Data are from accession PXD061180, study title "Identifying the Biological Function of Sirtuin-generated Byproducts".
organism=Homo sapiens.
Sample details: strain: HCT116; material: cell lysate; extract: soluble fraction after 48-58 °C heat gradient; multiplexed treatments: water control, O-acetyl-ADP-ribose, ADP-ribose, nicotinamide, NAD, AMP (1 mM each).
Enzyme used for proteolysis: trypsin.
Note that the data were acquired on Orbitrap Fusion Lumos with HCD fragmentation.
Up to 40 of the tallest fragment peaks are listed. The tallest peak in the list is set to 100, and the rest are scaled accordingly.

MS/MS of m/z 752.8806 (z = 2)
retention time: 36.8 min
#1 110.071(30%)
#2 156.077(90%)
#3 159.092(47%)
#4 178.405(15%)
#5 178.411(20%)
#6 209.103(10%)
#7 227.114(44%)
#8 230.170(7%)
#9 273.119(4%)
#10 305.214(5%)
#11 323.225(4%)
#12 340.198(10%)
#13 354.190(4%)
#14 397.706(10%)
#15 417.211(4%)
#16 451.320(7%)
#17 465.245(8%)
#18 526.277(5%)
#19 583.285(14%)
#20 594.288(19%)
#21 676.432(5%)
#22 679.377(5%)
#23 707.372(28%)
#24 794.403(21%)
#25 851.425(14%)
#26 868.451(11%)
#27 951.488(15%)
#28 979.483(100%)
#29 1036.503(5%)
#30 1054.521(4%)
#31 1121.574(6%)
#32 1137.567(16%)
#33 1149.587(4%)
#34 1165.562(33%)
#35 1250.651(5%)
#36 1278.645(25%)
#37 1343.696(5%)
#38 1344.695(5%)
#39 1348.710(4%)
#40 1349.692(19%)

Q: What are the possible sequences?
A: [TMTpro]-C[Carbamidomethyl]ELSGQWLAH
Confidence: 0.99
Competing matches: n/a

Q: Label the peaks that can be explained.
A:
979.483	b6
156.077	y1
159.092	immonium W
227.114	y2
1165.562	b7
110.071	immonium H
707.372	b3
1278.645	b8
794.403	b4
1349.692	b9
594.288	b2
1137.567	a7
951.488	a6
851.425	b5
340.198	y3
209.103	y2-H2O
465.245	b1
305.214	cleaved tag
526.277	y4
1250.651	a8
679.377	a3
273.119	int(SGQ)

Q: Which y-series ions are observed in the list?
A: y1, y2, y3 and y4.

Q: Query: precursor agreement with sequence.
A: The error is +0.1 ppm, given a calculated m/z of 752.8805.

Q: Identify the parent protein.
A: Exocyst complex component 2 (EXOC2, Q96KP1), residues 541 to 550.